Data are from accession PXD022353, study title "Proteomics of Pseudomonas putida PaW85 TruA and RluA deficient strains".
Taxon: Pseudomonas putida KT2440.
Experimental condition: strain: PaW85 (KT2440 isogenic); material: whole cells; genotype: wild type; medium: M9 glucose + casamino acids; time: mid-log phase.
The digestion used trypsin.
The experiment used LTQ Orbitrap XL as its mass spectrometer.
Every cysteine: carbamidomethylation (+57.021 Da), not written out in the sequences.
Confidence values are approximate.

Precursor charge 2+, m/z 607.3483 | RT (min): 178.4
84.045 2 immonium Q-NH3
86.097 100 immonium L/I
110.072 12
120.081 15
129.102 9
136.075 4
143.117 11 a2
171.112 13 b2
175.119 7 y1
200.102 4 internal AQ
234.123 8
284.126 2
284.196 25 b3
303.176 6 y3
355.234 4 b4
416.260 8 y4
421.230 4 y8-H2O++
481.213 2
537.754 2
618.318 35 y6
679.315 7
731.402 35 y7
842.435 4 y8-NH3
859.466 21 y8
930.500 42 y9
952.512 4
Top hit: GLIAQLSDIAGR, 99%
Modifications: none
Chemical formula: C52H92N16O17
Calculated monoisotopic mass: 1212.6826 Da
Precursor error: -0.5 ppm
Share of listed intensity explained: 83%
Species: Pseudomonas putida
Measured neutral mass: 1212.682 Da
Residues whose order the peaks leave open: G1-L2, S7-D8, A10-G11